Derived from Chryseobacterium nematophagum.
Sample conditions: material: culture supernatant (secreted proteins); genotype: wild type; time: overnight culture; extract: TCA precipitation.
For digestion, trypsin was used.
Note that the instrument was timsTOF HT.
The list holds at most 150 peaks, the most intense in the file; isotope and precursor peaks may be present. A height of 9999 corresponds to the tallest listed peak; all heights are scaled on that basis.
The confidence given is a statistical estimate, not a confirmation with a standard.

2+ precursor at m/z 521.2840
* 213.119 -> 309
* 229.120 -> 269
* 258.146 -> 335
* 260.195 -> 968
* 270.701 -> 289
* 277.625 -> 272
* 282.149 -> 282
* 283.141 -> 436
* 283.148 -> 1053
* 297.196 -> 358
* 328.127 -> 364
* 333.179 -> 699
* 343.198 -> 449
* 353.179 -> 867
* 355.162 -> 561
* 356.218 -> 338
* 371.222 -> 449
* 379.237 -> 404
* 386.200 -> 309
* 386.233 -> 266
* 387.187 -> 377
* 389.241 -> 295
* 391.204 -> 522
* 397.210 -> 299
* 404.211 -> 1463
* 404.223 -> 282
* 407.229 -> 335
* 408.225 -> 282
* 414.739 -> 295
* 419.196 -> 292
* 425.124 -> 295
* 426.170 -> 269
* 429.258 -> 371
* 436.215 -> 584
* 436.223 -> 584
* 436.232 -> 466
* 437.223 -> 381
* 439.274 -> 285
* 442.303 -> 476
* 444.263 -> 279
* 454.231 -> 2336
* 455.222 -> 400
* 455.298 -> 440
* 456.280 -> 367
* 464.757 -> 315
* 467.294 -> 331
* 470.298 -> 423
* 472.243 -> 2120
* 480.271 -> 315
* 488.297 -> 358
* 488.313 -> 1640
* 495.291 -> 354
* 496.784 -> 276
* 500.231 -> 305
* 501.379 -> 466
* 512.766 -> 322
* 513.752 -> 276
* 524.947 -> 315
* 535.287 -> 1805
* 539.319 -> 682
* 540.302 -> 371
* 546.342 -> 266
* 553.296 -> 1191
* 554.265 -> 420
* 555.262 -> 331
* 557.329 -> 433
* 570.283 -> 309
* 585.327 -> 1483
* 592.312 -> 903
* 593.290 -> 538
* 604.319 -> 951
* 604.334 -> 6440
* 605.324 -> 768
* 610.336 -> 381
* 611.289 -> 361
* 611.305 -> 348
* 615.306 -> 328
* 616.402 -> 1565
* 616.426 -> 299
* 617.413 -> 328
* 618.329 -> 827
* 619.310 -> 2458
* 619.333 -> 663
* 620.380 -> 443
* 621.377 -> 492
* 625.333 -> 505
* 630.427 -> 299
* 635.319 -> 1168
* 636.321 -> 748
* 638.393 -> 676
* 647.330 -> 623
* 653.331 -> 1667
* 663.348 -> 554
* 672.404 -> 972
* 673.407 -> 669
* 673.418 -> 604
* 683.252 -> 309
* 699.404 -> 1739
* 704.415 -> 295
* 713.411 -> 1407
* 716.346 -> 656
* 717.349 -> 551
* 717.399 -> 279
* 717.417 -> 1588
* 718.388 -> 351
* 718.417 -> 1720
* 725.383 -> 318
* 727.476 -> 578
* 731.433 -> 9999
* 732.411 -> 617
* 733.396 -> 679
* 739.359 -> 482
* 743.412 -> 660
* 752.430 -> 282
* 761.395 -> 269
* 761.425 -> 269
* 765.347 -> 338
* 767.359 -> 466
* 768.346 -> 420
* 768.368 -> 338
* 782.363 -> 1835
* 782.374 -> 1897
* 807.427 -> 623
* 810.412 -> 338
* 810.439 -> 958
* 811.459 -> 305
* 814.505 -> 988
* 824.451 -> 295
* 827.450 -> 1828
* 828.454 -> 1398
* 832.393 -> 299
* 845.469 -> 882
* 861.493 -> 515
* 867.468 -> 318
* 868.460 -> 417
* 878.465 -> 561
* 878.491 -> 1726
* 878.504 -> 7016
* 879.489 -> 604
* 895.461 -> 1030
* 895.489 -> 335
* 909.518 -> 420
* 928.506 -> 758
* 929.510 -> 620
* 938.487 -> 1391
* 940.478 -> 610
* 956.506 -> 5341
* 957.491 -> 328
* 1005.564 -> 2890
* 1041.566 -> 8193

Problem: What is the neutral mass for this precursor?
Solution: That works out to 1040.553 Da: (m/z − 1.00728) × 2.

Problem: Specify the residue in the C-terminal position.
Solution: K = lysine.

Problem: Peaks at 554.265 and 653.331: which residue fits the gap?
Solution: The match is valine (V): gap 99.066, residue mass 99.068.

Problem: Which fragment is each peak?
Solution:
260.20	y2 +IK
389.24	y3 +E
488.31	y4 +V
616.40	y5 +K
731.43	y6 +D
878.50	y7 +F
426.17	b3 +YFD
554.27	b4 +K
653.33	b5 +V
782.37	b6 +E
895.46	b7 +I
470.30	y4-H2O
713.41	y6-H2O
635.32	b5-H2O
765.35	b6-NH3
283.14	a2
625.33	a5
867.47	a7
512.77	precursor-NH3++
1041.57	precursor
343.20	int DKV
472.24	int DKVE
636.32	b5-H2O 13C

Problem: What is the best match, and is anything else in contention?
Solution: YFDKVEIK - 0.99

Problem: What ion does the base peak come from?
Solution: m/z 731.433 represents y6, namely the last 6 residues (DKVEIK), charge 1+.